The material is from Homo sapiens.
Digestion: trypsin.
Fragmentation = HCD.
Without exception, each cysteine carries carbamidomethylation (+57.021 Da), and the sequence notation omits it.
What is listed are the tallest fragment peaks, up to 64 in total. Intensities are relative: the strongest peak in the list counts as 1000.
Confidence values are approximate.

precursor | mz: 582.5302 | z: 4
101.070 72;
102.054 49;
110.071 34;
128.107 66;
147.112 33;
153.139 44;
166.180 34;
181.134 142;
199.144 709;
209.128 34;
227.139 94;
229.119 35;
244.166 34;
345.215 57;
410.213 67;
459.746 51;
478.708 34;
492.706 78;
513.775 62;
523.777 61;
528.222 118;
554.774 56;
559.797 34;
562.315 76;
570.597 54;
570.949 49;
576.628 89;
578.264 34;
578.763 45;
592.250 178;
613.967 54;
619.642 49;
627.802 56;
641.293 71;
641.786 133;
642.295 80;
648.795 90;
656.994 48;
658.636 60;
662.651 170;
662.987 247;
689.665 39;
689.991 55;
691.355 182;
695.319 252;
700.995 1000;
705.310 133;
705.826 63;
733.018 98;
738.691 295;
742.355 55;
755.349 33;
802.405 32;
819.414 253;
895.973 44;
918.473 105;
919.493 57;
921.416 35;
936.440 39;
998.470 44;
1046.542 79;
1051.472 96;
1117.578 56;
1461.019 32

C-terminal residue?
That is lysine (K).

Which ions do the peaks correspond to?
* 147.112 = y1
* 562.315 = y4
* 691.355 = y5
* 819.414 = y6
* 410.213 = y6++
* 918.473 = y7
* 459.746 = y7++
* 1046.542 = y8
* 523.777 = y8++
* 1117.578 = y9
* 576.628 = y14+++
* 619.642 = y15+++
* 662.651 = y16+++
* 700.995 = y17+++
* 738.691 = y18+++
* 227.139 = b2
* 641.293 = b11++
* 705.310 = b12++
* 209.128 = b2-H2O
* 199.144 = a2
* 578.264 = precursor-NH3++++
* 229.119 = int. LD
* 101.070 = Q immonium
* 102.054 = E immonium
* 110.071 = H immonium
* 662.987 = y16+++ 13C

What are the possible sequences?
(+42.01)-ALDEETRSHEAQVQEMRQK [almost certain]

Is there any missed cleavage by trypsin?
2, C-terminal to R7 and R17.

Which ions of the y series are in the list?
y1, y4, y5, y6, y7, y8, y9, y14, y15, y16, y17 and y18.

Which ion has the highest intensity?
Identity of m/z 700.995: y17+++ - the last 17 residues (DEETRSHEAQVQEMRQK), charge 3+.